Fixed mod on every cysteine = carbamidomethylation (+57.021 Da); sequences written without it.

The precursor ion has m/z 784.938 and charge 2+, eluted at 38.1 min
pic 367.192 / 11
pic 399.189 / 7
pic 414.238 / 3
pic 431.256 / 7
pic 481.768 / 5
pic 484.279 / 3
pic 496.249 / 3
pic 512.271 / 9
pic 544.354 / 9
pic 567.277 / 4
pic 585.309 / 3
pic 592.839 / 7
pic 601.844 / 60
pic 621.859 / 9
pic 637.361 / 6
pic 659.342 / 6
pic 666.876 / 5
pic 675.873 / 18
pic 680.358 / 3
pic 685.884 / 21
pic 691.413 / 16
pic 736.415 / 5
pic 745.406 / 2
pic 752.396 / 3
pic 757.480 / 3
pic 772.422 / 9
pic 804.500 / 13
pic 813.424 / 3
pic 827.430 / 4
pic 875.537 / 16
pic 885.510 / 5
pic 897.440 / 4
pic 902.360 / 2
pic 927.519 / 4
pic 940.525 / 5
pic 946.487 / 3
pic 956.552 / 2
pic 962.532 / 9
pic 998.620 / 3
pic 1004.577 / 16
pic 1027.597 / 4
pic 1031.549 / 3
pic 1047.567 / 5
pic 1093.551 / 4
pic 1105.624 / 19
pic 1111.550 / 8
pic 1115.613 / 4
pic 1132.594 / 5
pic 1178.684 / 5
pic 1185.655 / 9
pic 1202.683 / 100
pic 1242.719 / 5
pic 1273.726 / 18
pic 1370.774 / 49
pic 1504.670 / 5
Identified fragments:
431.256 → y4
544.354 → y5
691.413 → y6
804.500 → y7
875.537 → y8
1004.577 → y9
1105.624 → y10
1202.683 → y11
601.844 → y11 2+
1273.726 → y12
637.361 → y12 2+
1370.774 → y13
685.884 → y13 2+
736.415 → y14 2+
367.192 → b4
414.238 → y4-NH3
1185.655 → y11-NH3
592.839 → y11-H2O 2+
399.189 → int(APTE)
512.271 → int(PTEAL)
567.277 → int(PAPTEA)
659.342 → int(PTEALF)
Top hit: PTPAPTEALFLLNGK
Assignment confidence: very strong
Also possible: nothing close
Mods: none; Formula: C73H117N17O21; Monoisotopic mass: 1567.8610 Da; Bond coverage: 11 of 14; Neutral mass: 1567.861 Da; Order not fixed by the main ion series: L12-K15

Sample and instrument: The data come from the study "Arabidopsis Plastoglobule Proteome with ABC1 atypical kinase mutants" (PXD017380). The material is from Arabidopsis thaliana. The proteins were cleaved with trypsin. Tandem mass spectra were obtained on Q Exactive.